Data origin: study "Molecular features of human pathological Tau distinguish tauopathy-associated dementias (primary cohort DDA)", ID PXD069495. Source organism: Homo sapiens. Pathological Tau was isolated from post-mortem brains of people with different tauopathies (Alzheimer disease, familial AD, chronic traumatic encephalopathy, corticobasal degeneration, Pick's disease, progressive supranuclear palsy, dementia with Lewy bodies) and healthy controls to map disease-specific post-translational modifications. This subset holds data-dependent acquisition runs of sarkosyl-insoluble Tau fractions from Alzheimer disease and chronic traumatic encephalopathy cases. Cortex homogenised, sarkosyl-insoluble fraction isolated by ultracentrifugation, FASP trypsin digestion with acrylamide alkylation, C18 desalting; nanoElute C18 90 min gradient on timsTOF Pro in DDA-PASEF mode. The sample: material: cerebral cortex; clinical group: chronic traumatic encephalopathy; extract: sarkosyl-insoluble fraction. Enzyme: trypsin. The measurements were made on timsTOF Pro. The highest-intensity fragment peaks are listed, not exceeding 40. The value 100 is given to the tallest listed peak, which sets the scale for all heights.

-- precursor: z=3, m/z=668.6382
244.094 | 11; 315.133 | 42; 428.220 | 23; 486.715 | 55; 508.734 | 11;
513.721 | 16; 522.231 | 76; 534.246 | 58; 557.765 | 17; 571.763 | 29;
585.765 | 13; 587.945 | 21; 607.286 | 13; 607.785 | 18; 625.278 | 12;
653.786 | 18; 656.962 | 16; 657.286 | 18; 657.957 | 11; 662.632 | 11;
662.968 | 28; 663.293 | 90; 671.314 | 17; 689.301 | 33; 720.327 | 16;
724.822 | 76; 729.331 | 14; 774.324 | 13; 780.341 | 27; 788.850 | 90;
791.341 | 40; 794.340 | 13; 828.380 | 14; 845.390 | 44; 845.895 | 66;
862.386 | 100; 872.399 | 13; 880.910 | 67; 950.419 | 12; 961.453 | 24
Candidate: NEAIQAAHDAVAQEGQC[Propionamide]R and a sodium ion in place of a proton (+21.982 Da), position not fixed by the fragments
Confidence in the match: 90%
Lower-ranked matches: n/a
Measured neutral mass: 2002.893 Da
Fragment annotation:
244.094,b2
315.133,b3
428.220,b4
486.715,b9++
513.721,b10-NH3++
522.231,b10++
534.246,y4
571.763,b11++
607.286,b12++
607.785,b12++ 13C
653.786,y11++
662.632,precursor-H2O+++
662.968,precursor-NH3+++
663.293,y5
671.314,b13++
689.301,y12++
724.822,y13++
774.324,y6-NH3
780.341,y14-NH3++
788.850,y14++
791.341,y6
828.380,b16++
845.390,y15++
845.895,y15++ 13C
862.386,y7
872.399,y16-NH3++
880.910,y16++
961.453,y8